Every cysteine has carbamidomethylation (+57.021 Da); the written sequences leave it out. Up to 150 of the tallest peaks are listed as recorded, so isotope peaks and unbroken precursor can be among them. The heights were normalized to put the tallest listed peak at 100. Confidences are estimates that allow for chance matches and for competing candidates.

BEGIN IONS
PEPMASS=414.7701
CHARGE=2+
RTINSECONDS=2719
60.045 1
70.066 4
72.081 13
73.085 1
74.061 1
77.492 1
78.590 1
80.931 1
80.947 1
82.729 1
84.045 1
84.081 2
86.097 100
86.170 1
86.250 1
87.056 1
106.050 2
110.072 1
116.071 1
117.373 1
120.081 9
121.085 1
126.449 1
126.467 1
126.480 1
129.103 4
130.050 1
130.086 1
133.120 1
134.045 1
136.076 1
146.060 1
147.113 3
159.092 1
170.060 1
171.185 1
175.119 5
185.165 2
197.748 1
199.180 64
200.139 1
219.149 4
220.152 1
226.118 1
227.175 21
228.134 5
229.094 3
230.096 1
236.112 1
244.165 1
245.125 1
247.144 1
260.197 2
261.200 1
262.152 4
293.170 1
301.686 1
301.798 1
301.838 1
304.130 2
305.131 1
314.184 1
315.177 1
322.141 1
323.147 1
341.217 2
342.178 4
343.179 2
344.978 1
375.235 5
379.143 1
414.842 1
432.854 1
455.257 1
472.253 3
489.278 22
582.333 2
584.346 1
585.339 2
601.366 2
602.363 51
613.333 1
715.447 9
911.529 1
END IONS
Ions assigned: 175.12 (y1 +R), 262.15 (y2 +S), 375.24 (y3 +L), 489.28 (y4 +N), 602.36 (y5 +L), 301.69 (y5^2), 715.45 (y6 +L), 227.18 (b2 +LL), 245.13 (y2-17), 472.25 (y4-17), 584.35 (y5-18), 585.34 (y5-17), 293.17 (y5-17^2), 199.18 (a2), 200.14 (internal-LN-28), 228.13 (internal-LN), 341.22 (internal-LLN), 60.05 (S immonium), 86.10 (L/I immonium), 87.06 (N immonium)
Interpretation: LLLNLSR
Conf.: confident
Modifications: none | Elemental formula: C37H69N11O10 | Calculated mass: 827.5229 Da | Precursor error: +3.3 ppm | Cleavages seen: 6 of 6 | Source protein: Cell division control protein (SMACR_03398, A0A8S8ZSD0)

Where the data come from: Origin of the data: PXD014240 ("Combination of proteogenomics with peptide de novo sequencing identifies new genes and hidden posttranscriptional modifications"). Taxon: Sordaria macrospora. The sample: strain: R19027 (wild type); genotype: wild type; genome: PRJNA391581; material: mycelium; time: 7 days; medium: BMM liquid medium; method: trypsin digestion, pH 8. The protease here was trypsin.